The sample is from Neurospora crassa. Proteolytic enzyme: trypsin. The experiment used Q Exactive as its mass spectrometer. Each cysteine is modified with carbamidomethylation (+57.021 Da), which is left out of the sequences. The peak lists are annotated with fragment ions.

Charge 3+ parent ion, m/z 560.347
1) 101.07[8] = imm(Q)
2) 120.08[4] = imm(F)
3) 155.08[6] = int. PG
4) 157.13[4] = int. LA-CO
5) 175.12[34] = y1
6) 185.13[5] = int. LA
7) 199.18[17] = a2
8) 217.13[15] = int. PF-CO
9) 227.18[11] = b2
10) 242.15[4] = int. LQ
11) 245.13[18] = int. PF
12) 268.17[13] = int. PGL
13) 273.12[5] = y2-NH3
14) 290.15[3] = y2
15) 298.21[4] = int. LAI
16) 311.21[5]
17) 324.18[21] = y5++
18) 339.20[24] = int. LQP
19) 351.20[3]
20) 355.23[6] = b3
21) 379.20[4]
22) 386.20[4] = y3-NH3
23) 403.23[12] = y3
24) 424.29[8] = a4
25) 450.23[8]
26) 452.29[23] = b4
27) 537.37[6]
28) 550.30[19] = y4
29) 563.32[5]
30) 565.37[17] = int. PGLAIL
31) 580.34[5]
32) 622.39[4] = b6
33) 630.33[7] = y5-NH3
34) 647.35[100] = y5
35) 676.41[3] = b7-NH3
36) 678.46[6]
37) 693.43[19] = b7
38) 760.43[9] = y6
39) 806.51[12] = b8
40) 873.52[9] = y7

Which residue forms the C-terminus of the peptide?
Arginine, i.e. R.

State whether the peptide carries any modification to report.
No, nothing to report.

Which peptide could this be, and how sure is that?
#1 ILQPGLAILIPFIDR: high

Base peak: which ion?
m/z 647.35 = y5; the last 5 residues (PFIDR), charge 1+.

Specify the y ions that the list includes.
y1, y2, y3, y4, y5, y6 and y7.